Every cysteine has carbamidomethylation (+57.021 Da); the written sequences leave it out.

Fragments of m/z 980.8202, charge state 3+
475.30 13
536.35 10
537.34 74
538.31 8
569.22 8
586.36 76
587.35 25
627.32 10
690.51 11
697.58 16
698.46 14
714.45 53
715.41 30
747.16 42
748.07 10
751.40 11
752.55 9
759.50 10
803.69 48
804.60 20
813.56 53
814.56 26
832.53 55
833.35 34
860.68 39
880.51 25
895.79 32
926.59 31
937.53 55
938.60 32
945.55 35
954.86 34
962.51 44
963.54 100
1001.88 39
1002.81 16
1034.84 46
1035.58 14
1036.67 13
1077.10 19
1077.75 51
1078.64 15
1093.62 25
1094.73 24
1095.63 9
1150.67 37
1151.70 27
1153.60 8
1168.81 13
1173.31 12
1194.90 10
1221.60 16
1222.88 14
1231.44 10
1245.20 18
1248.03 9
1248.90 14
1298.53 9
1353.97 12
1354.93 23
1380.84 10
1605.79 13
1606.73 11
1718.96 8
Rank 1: NM(ox)ITGTSQADCAILIIAGGVGEFEAGISK selected as M+1 - 90%
Theoretical neutral mass: 2938.4416 Da | Precursor neutral mass: 2939.439 Da (M+1 peak) | Order not shown by the fragments: N1-T6, S7-D10, C11-I13, G19-V20, A25-I27, S28-K29
What each peak is:
937.53 y9
803.69 b15^2+
747.16 b14^2+
1001.88 b20^2+
1150.67 y12
895.79 b17^2+
938.60 y9 13C
1151.70 y12 13C
880.51 y8
1093.62 y11
1221.60 y13
1035.58 b10
475.30 y5
1605.79 b15
1168.81 b23^2+
1353.97 b27^2+
751.40 y7
1606.73 b15 13C
690.51 b13^2+
1718.96 b16
1153.60 y23^2+

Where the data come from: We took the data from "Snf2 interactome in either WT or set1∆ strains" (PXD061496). Sample: Saccharomyces cerevisiae. Sample details: material: Snf2-GFP affinity purification; extract: GFP nanobody pull-down, in-gel trypsin digest. Digestion was done with trypsin. Which instrument? Orbitrap Fusion. The fragment scans are low resolution (about ±0.5 m/z).